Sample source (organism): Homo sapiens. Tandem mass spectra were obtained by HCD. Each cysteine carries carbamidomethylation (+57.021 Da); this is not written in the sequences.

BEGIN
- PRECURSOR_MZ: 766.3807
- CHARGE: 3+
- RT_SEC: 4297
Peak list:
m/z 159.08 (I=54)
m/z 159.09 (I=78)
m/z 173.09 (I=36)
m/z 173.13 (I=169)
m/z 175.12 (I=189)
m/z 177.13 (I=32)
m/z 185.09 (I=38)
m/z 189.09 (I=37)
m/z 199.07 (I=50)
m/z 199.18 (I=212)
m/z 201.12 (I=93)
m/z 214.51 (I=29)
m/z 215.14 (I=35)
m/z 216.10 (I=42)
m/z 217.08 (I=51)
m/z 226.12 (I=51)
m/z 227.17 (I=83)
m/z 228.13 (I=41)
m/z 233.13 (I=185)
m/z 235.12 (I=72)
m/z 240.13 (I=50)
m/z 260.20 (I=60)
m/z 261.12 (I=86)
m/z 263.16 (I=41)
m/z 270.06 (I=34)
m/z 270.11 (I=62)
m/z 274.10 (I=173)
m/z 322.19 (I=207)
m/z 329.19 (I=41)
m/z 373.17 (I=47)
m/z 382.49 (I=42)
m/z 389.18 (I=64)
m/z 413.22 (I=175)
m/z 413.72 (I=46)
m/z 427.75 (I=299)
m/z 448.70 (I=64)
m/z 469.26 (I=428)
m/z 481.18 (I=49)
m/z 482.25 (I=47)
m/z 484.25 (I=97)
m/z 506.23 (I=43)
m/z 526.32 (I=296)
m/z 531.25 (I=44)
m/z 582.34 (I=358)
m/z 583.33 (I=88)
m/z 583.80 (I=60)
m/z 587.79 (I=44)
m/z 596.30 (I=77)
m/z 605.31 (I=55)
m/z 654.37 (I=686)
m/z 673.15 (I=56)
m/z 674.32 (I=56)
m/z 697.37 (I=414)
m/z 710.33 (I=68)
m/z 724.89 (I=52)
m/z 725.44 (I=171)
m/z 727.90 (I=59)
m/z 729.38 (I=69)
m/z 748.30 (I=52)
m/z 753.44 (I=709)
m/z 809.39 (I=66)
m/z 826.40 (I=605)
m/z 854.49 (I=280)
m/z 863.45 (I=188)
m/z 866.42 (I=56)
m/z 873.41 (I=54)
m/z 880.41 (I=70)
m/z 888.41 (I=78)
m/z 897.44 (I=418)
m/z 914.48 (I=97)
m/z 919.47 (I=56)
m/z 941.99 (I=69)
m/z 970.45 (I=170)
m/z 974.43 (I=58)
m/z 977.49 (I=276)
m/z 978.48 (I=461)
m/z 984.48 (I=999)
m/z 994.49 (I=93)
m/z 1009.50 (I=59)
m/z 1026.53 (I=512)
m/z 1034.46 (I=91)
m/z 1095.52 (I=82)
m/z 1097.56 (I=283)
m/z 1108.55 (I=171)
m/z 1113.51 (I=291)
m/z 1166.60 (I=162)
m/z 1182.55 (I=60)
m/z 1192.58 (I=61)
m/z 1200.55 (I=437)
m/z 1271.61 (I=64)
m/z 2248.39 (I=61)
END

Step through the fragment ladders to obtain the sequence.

With m/z 766.3807 and charge 3+, the precursor has a neutral mass of 2296.120 Da.

From the C-terminus, the y series, with water plus one proton (19.018) as its origin:
y1 175.12: +156.10 = R
y2 322.19: +147.07 = F
y3 469.26: +147.07 = F
y4 582.34: +113.08 = L/I
y5 697.37: +115.03 = D
y6 826.40: +129.03 = E
y7 897.44: +71.04 = A
y8 984.48: +87.04 = S
y9 1113.51: +129.03 = E
y10 1200.55: +87.04 = S
Gap from the last y ion to MH+: 1096.58 = an open gap

b ions, from the N-terminus, starting at a proton (1.007):
b ion 413.22: +412.21 = an open gap
b ion 526.32: +113.10 = L/I
b ion 654.37: +128.05 = Q
b ion 753.44: +99.07 = V
b ion 854.49: +101.05 = T
b ion 1026.53: +172.04 = tentatively D + G, order unknown
b ion 1097.56: +71.03 = A

Result: [gap 412.21]LQVT[gap 172.04]ASESAEDLFFR, incomplete where a mass is shown. L = Leu or Ile.

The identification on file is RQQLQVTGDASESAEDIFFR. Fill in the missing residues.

412.21 Da is RQQ, whose residues add up to 412.218.
172.04 Da is GD, whose residues add up to 172.048.
Peptide mass: 2296.108 Da (calculated).

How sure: firm, 99%
Matched peaks: {"y1": 175.12, "y2": 322.19, "y3": 469.26, "y4": 582.34, "y5": 697.37, "y6": 826.40, "y7": 897.44, "y8": 984.48, "y9": 1113.51, "y10": 1200.55, "y11": 1271.61, "b3": 413.22, "b4": 526.32, "b5": 654.37, "b6": 753.44, "b7": 854.49, "b7 2+": 427.75, "b9": 1026.53, "b10": 1097.56, "y6-NH3": 809.39, "y7-NH3": 880.41, "y9-H2O": 1095.52, "y10-H2O": 1182.55, "b9-NH3": 1009.50, "b11-H2O": 1166.60, "b11-H2O 2+": 583.80, "a6": 725.44, "int. TG": 159.08, "int. VT-CO": 173.13, "int. SE-CO": 189.09, "int. SE-H2O": 199.07, "int. VT": 201.12, "int. SE": 217.08, "int. QV": 228.13, "int. TGD": 274.10, "int. VTGD": 373.17}